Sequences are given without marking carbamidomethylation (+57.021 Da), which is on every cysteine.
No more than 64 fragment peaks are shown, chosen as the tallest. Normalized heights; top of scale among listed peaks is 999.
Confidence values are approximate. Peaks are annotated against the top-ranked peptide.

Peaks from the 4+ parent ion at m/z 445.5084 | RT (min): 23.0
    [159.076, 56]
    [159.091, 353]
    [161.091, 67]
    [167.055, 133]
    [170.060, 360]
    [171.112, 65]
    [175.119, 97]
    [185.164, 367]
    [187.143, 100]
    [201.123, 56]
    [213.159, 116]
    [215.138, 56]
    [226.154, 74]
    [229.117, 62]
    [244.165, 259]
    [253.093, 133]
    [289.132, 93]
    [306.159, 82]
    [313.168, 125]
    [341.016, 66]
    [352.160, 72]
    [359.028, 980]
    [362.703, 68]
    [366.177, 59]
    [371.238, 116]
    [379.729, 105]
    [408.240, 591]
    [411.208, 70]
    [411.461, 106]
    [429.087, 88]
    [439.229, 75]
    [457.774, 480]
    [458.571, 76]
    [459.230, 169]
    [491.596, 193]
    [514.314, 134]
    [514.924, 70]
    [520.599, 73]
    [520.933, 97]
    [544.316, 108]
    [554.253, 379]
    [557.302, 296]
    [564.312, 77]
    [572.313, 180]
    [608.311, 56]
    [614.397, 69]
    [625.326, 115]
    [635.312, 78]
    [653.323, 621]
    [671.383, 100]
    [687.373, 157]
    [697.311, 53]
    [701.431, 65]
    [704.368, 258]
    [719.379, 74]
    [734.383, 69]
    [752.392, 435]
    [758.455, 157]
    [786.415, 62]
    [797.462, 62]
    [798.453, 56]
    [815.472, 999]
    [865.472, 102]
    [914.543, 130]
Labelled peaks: 244.17 y2, 614.40 y5, 701.43 y6, 758.46 y7, 379.73 y7++, 815.47 y8, 408.24 y8++, 914.54 y9, 457.77 y9++, 514.31 y10++, 439.23 b4, 554.25 b5, 653.32 b6, 752.39 b7, 865.47 b8, 226.15 y2-H2O, 797.46 y8-H2O, 798.45 y8-NH3, 635.31 b6-H2O, 734.38 b7-H2O, 161.09 a2, 625.33 a6, 185.16 VL-CO internal, 187.14 TI-CO internal, 213.16 VL internal, 215.14 TI internal, 253.09 HD internal, 352.16 HDV internal, 366.18 IHD internal, 371.24 TRI internal
Best candidate: STIHDVVLVGGSTRIPK [secure]
Modified residues: none
Chemical formula: C78H135N23O24
Calculated monoisotopic mass: 1778.0050 Da
Bond coverage: 10 of 16
Order not fixed by the main ion series: S1-H4, T13-I15, P16-K17

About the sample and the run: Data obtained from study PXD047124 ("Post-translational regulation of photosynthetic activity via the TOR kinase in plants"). This sample is of Nicotiana benthamiana origin. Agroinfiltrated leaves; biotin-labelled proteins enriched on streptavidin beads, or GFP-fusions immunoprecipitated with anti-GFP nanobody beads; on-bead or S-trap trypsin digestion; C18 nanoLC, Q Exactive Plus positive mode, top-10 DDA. The sample: material: leaf; treatment: vehicle (DMSO). The protease here was trypsin. Fragmentation | HCD.